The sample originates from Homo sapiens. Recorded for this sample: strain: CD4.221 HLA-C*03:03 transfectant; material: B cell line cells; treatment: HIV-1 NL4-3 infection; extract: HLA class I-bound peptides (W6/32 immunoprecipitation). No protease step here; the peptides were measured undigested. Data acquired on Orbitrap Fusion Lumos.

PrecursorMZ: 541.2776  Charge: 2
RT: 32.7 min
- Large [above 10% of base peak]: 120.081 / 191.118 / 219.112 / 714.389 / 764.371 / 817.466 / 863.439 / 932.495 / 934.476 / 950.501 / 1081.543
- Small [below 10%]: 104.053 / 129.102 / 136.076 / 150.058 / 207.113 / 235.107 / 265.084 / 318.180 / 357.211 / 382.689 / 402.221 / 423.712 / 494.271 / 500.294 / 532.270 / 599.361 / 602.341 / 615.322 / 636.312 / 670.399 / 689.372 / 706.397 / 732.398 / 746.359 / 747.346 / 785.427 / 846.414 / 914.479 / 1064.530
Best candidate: FAVQRSKDM (very strong, 99%)
Modifications: none | Mass error: +1.9 ppm | Intensity explained: 82% | Cleavages seen: 8 of 8 | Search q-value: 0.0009 | From protein: E3 ubiquitin-protein ligase makorin-1 (MKRN1, Q9UHC7) | Protein's organism: Homo sapiens | Neutral mass: 1080.541 Da
Assignments:
150.058 → y1+ +M
265.084 → y2+ +D
636.312 → y5+ +RSK
764.371 → y6+ +Q
382.689 → y6++
863.439 → y7+ +V
934.476 → y8+ +A
219.112 → b2+ +FA
318.180 → b3+ +V
602.341 → b5+ +QR
689.372 → b6+ +S
817.466 → b7+ +K
932.495 → b8+ +D
746.359 → y6-H2O+
747.346 → y6-NH3+
846.414 → y7-NH3+
423.712 → y7-NH3++
914.479 → b8-H2O+
191.118 → a2+
532.270 → precursor-H2O++
1081.543 → precursor+
500.294 → int. QRSK
104.053 → imm(M)
120.081 → imm(F)